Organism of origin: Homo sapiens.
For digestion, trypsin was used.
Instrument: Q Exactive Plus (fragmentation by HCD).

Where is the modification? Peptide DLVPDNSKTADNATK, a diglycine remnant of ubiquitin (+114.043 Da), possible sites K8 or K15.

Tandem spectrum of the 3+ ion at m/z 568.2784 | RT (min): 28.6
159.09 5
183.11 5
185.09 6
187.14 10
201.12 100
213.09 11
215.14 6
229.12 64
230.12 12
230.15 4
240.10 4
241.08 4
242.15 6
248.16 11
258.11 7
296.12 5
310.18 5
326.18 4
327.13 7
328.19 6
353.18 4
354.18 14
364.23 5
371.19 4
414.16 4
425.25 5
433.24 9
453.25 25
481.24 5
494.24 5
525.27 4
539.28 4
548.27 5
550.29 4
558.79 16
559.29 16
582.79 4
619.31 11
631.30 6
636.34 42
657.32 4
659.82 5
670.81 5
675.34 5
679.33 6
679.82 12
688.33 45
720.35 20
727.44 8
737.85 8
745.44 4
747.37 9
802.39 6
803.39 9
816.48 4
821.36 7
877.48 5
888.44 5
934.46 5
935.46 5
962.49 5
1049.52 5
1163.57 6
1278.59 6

Result: site K8, DLVPDNSK[+114.0429]TADNATK. K8, not K15, is consistent with y2 at 248.16, y6 at 619.31 and y7 at 720.35.

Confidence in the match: very high
Peak identities: [(185.09, "internal PD-28"), (201.12, "a2"), (213.09, "internal PD"), (229.12, "b2"), (230.15, "y2-18"), (248.16, "y2"), (310.18, "b3-18"), (327.13, "internal PDN"), (328.19, "b3"), (414.16, "internal PDNS"), (433.24, "y4"), (525.27, "y9^2+"), (548.27, "y5"), (619.31, "y6"), (679.33, "y12-18^2+"), (679.82, "y12-17^2+"), (688.33, "y12^2+"), (720.35, "y7"), (737.85, "y13^2+"), (962.49, "y8"), (1049.52, "y9"), (1163.57, "y10"), (1278.59, "y11")]